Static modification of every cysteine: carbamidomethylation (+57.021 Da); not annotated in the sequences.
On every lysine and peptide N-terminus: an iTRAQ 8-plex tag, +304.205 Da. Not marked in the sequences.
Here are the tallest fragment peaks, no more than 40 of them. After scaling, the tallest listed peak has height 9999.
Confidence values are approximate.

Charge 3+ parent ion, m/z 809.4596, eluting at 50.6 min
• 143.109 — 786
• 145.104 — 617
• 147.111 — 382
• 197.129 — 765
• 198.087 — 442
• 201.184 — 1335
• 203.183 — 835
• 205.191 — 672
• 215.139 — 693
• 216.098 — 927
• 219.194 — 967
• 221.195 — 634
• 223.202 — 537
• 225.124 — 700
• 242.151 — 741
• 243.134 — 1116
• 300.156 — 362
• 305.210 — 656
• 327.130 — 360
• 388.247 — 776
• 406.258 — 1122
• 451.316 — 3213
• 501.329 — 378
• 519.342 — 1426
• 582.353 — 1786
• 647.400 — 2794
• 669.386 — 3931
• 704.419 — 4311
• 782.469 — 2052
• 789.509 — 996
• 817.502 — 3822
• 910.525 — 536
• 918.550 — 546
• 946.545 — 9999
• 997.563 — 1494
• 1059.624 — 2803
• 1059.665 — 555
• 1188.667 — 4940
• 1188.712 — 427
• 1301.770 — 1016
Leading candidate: TLQGLEIELQSQLSMK
Probability correct: 0.60
Not ruled out: TIQGLEIELQSQLSMK 0.35
I/L variants: identical fragment masses.
Peaks accounted for (best match):
* 198.087 = internal QS-H2O
* 215.139 = internal LE-CO
* 216.098 = internal QS
* 242.151 = internal LQ
* 243.134 = internal LE
* 305.210 = tag ion
* 406.258 = b1
* 451.316 = y1
* 501.329 = b2-H2O
* 519.342 = b2
* 582.353 = y2
* 647.400 = b3
* 669.386 = y3
* 704.419 = b4
* 782.469 = y4
* 789.509 = a5
* 817.502 = b5
* 910.525 = y5
* 918.550 = a6
* 946.545 = b6
* 997.563 = y6
* 1059.624 = b7
* 1188.667 = b8

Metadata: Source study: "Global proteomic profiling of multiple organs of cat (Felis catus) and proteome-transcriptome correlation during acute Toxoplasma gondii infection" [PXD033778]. This one is from Felis catus. Sample details: time: 7 days post-infection. Digestion: trypsin. The peptides were measured on TripleTOF 5600.